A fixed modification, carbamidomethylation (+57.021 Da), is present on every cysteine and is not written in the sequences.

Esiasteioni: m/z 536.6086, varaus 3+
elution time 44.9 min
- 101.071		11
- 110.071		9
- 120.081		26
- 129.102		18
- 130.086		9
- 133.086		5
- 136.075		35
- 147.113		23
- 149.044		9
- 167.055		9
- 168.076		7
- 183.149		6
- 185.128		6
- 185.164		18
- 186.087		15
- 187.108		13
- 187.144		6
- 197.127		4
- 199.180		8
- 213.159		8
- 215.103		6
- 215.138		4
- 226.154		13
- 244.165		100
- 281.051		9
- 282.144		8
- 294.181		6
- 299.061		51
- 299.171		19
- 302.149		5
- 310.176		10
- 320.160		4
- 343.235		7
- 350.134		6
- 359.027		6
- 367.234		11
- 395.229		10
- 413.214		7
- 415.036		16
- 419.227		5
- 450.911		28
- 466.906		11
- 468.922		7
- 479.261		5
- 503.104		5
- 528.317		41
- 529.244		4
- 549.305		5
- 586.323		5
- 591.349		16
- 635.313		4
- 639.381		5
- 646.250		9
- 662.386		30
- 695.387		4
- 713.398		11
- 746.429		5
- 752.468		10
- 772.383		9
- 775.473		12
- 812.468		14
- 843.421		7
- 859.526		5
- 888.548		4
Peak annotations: 147.113 y1, 310.176 y2, 586.323 y4, 772.383 y6, 843.421 y7, 213.159 b2, 129.102 y1-H2O, 130.086 y1-NH3, 413.214 y7-H2O^2+, 185.164 a2, 101.071 imm Q, 120.081 imm F, 136.075 imm Y
Interpretation: IVGFYGQAGEYLYK (prob. 90%)
Modified residues: none | Share of listed intensity explained: 23% | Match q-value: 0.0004 | Order not shown by the fragments: I1-V2, G3-Q7, G9-E10, Y11-L12

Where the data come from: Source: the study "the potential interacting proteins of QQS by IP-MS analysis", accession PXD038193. Sample organism: Arabidopsis thaliana. Experimental condition: material: anthers; time: flower stage 12-15; genotype: QQS overexpression (35S:QQS-GFP); extract: anti-GFP immunoprecipitation. The peptides result from digestion with trypsin. Acquisition details: instrument LTQ, fragmentation HCD.